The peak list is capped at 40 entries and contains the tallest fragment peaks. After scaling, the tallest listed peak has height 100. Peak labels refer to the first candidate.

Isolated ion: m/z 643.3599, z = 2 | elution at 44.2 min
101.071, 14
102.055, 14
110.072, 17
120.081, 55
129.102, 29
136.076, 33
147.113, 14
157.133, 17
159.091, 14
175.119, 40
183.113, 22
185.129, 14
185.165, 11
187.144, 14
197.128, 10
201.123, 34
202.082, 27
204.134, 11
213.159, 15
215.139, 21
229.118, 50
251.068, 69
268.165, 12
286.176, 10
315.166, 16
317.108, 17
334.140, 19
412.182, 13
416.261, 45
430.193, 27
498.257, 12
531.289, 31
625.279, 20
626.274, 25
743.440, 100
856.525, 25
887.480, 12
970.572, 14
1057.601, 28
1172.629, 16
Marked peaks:
ion	m/z
y1	175.12
y3	416.26
y4	531.29
y6	743.44
y7	856.53
y8	970.57
y9	1057.60
y10	1172.63
b2	229.12
b4	430.19
b4-H2O	412.18
a2	201.12
LV-CO internal	185.17
SN internal	202.08
LV internal	213.16
SNL internal	315.17
N(deam)SN internal	317.11
imm Q	101.07
Rank 1: IN(deam)SNLVLDQLR 0.99
Modifications: deamidation on N2; Molecular formula: C55H96N16O19; Calculated mass: 1284.7038 Da; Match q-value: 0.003; Neutral mass: 1284.705 Da

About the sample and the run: Experimental condition: organism: Heteractis magnifica; material: tentacle tissue. Proteins were proteolysed with trypsin. Instrument: Q Exactive, HCD.